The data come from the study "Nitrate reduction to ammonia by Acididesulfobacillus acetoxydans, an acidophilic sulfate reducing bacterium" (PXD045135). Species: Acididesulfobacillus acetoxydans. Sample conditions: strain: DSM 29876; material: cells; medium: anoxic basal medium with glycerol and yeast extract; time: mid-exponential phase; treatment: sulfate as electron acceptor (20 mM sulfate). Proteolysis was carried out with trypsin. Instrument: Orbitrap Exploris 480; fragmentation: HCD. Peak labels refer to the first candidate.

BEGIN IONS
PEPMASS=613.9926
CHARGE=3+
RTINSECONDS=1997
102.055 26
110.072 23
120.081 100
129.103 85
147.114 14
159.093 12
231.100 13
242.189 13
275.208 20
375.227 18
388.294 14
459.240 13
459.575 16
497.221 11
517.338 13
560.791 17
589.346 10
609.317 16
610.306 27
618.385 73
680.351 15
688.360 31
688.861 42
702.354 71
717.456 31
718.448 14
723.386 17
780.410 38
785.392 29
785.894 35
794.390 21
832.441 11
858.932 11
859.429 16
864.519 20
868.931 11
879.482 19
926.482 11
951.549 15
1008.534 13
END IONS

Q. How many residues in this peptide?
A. A total of 16 residues.

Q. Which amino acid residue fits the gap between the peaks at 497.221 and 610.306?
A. It works out to 113.085, which fits leucine or isoleucine (L/I) (residue mass 113.084).

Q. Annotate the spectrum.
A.
102.055  Imm-E
110.072  Imm-H
375.227  y3
497.221  b4
610.306  b5
723.386  b6
780.410  b7
832.441  y7
879.482  b8
1008.534  b9

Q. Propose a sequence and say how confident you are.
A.
* MLDHLIGVENETLKDL: 0.99
Probable second peptide in the scan: TPKLDELEHGPWPSFVTEIKK/4 at m/z 613.58, with y1 147.114, y2 275.208, y3 388.294, y4 517.338, y5 618.385, y6 717.456, y7 864.519